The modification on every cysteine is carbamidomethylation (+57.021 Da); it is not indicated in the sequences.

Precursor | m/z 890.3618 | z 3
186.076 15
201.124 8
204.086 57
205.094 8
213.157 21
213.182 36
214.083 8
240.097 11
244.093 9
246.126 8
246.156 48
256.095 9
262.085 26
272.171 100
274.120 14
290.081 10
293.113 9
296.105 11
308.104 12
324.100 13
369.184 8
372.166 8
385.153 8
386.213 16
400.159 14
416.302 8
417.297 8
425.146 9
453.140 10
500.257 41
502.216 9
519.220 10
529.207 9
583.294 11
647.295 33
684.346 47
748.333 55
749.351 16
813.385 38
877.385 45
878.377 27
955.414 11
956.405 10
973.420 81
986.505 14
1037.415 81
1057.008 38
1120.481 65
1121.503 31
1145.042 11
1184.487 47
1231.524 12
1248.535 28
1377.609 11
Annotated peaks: 272.171 = y2 +PR | 386.213 = y3 +N | 500.257 = y4 +N | 647.295 = y5 +M[Oxidation] | 748.333 = y6 +T | 877.385 = y7 +E | 1037.415 = y8 +C | 519.220 = y8(2+) | 1184.487 = y9 +F | 369.184 = y3-NH3 | 583.294 = y5-CH4SO | 684.346 = y6-CH4SO | 813.385 = y7-CH4SO | 973.420 = y8-CH4SO | 1120.481 = y9-CH4SO | 214.083 = b3-H2O | 400.159 = b4-H2O | 529.207 = b5-H2O | 425.146 = int(TCY)
Best match: GSSWEGSLTCYEQFCETM[Oxidation]NNPR (90%)
Formula: C110H161N31O41S3 | Explained intensity: 55% | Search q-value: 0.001 | From protein: Sushi domain-containing protein (DPMN_104930, A0A9D4HCE4) | Species: Dreissena polymorpha

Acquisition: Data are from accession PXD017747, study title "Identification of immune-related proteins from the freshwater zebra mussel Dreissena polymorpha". The sample analysed here came from Dreissena polymorpha. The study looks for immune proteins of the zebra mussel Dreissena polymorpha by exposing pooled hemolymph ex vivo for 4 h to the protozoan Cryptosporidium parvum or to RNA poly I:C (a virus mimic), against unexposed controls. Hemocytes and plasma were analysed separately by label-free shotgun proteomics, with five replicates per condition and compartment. The protease here was trypsin. Note that the instrument was Q Exactive HF.